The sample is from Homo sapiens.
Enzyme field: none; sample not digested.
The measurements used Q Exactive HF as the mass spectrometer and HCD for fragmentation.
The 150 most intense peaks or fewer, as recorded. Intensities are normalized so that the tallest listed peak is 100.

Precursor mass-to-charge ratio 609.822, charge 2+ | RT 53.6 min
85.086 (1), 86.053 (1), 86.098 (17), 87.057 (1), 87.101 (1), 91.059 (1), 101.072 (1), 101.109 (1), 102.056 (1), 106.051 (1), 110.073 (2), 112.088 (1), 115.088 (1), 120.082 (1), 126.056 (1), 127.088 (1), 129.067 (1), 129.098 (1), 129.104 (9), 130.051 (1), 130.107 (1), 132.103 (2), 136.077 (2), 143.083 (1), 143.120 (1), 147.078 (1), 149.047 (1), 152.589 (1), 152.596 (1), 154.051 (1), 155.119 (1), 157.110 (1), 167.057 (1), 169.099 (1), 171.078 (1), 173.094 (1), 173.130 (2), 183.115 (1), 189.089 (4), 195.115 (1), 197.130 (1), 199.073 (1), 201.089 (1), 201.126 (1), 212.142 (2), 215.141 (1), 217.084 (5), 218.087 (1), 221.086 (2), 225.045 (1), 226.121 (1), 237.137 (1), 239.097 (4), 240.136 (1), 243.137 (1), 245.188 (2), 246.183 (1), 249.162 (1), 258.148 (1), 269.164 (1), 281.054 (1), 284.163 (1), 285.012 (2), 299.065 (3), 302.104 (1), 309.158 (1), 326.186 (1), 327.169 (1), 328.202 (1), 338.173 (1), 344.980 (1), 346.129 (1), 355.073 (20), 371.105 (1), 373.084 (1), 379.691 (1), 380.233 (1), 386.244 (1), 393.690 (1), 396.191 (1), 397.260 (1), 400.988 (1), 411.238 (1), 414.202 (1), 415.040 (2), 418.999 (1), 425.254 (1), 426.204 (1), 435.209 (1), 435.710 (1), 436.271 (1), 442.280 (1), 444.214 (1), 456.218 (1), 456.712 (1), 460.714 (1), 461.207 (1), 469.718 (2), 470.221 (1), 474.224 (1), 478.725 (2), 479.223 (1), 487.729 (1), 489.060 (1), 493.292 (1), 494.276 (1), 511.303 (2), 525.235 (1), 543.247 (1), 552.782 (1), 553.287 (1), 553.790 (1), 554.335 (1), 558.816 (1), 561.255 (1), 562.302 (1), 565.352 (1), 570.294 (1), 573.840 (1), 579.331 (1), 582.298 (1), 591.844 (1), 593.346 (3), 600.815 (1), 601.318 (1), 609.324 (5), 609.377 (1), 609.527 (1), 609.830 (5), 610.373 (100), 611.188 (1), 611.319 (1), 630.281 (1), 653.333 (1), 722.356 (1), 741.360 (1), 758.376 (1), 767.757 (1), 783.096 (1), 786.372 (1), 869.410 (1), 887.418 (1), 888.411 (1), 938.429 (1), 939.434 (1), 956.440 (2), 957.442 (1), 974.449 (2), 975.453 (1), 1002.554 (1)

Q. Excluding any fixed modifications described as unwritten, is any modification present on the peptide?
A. No, none.

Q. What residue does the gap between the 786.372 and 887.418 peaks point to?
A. The residue matching the gap of 101.046 is threonine (T), residue mass 101.048.

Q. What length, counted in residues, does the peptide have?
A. The peptide is 11 residues long.

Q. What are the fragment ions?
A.
y1: 132.103
y2: 245.188
y9: 1002.554
b2: 217.084
b3: 346.129
b4: 474.224
b5: 561.255
b7: 786.372
b7(2+): 393.690
b8: 887.418
b8(2+): 444.214
b9: 974.449
b9(2+): 487.729
b2-H2O: 199.073
b4-H2O: 456.218
b5-H2O: 543.247
b8-H2O: 869.410
b8-H2O(2+): 435.209
b9-H2O: 956.440
b9-H2O(2+): 478.725
a2: 189.089
a7: 758.376
precursor-H2O(2+): 600.815
precursor(2+): 609.830
int(PQT-H2O): 309.158
int(PQT): 327.169
int(SPQT): 414.202
imm L/I: 86.098
imm Q: 101.072
imm K: 101.109
imm E: 102.056
imm L/I isotope: 87.101
b2 isotope: 218.087
b8-H2O(2+) isotope: 435.710
b9-H2O(2+) isotope: 479.223
precursor-H2O(2+) isotope: 601.318
b8 isotope: 888.411
b9-H2O isotope: 957.442
b9 isotope: 975.453

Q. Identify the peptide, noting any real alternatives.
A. SEEKSPQTSIL, 0.99

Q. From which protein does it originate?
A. RING finger protein 214 (RNF214, Q8ND24), residues 150 to 160.

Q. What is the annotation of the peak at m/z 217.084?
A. m/z 217.084 = b2; the first 2 residues (SE), charge 1+.

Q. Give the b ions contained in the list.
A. b2, b3, b4, b5, b7, b8 and b9.